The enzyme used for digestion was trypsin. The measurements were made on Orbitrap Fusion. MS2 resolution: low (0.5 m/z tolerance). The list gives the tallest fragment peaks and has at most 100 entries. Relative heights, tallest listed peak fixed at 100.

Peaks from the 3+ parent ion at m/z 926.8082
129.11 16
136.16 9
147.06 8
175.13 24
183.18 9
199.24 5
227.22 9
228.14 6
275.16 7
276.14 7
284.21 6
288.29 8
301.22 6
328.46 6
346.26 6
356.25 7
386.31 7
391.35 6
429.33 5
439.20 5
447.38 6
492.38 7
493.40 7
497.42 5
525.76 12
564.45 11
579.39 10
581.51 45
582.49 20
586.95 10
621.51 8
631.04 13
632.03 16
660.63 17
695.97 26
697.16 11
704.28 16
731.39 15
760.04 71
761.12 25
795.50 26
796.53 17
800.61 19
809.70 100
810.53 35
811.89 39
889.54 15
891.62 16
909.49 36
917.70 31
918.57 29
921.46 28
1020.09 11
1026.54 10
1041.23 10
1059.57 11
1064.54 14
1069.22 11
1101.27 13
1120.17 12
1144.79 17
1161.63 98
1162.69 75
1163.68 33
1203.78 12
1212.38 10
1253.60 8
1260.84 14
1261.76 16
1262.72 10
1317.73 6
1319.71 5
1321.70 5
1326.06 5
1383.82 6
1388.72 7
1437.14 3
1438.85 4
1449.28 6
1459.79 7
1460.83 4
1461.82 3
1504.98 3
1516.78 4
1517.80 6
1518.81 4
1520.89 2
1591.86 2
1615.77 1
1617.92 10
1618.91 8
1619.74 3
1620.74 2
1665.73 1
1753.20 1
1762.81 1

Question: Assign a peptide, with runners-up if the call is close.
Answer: KESSFYGGHGIVGAQVPLGC[Carbamidomethyl]GIAFAQK - very strong, 99%

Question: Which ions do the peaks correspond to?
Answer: 129.11 -> y1-18, 136.16 -> imm(Y), 147.06 -> y1, 275.16 -> y2, 346.26 -> y3, 493.40 -> y4, 497.42 -> b9^2+, 525.76 -> b10^2+, 564.45 -> y5, 579.39 -> b5, 581.51 -> y11^2+, 631.04 -> y12^2+, 632.03 -> b12^2+, 660.63 -> b13^2+, 695.97 -> b14^2+, 760.04 -> b15^2+, 800.61 -> b16-18^2+, 809.70 -> b16^2+, 811.89 -> b24^3+, 1064.54 -> y10, 1161.63 -> y11, 1162.69 -> y11 M+1, 1260.84 -> y12, 1319.71 -> b13, 1326.06 -> y26^2+, 1388.72 -> y13, 1459.79 -> y14, 1460.83 -> y14 M+1, 1516.78 -> y15, 1615.77 -> y16, 1617.92 -> b16, 1618.91 -> b16 M+1

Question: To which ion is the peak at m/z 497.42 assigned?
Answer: The signal at m/z 497.42 corresponds to b9^2+, namely the first 9 residues (KESSFYGGH), charge 2+.